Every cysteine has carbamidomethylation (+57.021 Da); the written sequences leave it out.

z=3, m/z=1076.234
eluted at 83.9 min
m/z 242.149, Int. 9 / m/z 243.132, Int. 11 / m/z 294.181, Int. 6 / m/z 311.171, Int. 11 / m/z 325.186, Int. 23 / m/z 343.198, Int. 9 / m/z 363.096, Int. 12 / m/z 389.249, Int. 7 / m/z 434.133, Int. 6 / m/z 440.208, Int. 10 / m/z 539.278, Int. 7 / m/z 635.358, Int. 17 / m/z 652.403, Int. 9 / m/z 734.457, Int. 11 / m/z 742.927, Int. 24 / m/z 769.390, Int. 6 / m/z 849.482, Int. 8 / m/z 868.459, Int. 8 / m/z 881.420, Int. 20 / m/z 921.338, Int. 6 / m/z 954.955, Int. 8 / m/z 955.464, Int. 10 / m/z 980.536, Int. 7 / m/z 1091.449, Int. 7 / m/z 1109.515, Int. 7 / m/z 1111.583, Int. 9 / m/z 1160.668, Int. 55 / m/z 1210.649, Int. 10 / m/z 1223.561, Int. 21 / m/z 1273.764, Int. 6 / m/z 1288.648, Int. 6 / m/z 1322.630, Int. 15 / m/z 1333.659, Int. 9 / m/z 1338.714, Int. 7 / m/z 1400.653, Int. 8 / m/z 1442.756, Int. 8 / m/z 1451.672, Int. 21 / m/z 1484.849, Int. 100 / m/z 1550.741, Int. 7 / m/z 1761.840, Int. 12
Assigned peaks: y14 = 1484.849 | y11 = 1160.668 | y14++ = 742.927 | b4-H2O = 325.186 | int. SCD = 363.096 | int. VPN = 311.171 | y7 = 734.457 | b13 = 1210.649 | b3 = 242.149 | b4 = 343.198 | b12 = 1111.583 | b7 = 652.403 | y28++ = 1442.756 | y8 = 849.482 | b11 = 980.536 | y4 = 389.249 | int. SCDA = 434.133
Proposed peptide: IGATPIVAGEAMVSCDAVPNLPTIDFVVGGKK
ID confidence: fairly high
PTMs: only the fixed ones | Chemical formula: C143H236N36O44S2 | Explained intensity: 57% | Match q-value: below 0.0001 | Protein match: Peptidase A1 domain-containing protein (100114169, A0A7M7G1X4) | Residues: 289-320 | Organism: Nasonia vitripennis | Measured neutral mass: 3225.680 Da | Order taken from the database: I1-A3, P5-V7, A8-A11, S14-V18, P19-L21, P22-I24, F26-V28, G29-K32
Apparently also in the isolation window: ELFPNVEVNTDEEPMLFK (2+, m/z 1076.02): b2 = 243.132 | y2 = 294.181 | y5 = 635.358 | y9 = 1109.515 | y10 = 1223.561 | y11 = 1322.630 | y12 = 1451.672 | y13 = 1550.741 | y15 = 1761.840

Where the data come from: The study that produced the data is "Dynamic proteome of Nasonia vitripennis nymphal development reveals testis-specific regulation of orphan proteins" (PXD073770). Sample source (organism): Nasonia vitripennis. Cleaved with trypsin. The instrument used was Q Exactive HF.